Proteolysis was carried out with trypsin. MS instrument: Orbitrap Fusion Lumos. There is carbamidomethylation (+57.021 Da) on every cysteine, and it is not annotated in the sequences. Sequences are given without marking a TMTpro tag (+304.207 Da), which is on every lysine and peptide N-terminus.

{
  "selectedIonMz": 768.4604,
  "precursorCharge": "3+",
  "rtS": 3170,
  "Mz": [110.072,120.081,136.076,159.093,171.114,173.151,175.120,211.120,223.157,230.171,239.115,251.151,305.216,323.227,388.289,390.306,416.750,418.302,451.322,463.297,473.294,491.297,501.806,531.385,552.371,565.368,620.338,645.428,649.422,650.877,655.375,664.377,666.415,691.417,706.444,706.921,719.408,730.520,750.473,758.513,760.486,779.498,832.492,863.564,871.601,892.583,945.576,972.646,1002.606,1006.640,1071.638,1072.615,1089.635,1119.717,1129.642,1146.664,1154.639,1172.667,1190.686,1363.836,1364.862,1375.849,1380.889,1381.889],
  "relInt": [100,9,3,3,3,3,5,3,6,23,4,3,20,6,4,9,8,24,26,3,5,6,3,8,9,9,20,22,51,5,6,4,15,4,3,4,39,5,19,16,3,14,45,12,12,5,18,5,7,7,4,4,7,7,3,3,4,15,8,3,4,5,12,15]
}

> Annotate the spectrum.
451.322 = y1+ | 552.371 = y2+ | 649.422 = y3+ | 750.473 = y4+ | 863.564 = y5+ | 491.297 = b1+ | 620.338 = b2+ | 719.408 = b3+ | 832.492 = b4+ | 945.576 = b5+ | 1002.606 = b6+ | 1089.635 = b7+ | 1190.686 = b8+ | 664.377 = b9++ | 1071.638 = b7-H2O+ | 1172.667 = b8-H2O+ | 655.375 = b9-H2O++ | 463.297 = a1+ | 691.417 = a3+ | 171.114 = int(IG) | 211.120 = int(TH-CO) | 223.157 = int(HI-CO) | 239.115 = int(TH) | 251.151 = int(HI) | 110.072 = Imm-H | 159.093 = Imm-W | 305.216 = intact tag

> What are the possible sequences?
- WEVLIGSTHILTPTK, 99%
Another precursor seems to contribute: ILNILTNK [z=2] - 531.385 = b2+ | 565.368 = y2+ | 645.428 = b3+ | 666.415 = y3+ | 758.513 = b4+ | 779.498 = y4+ | 871.601 = b5+ | 892.583 = y5+ | 972.646 = b6+ | 1119.717 = y7+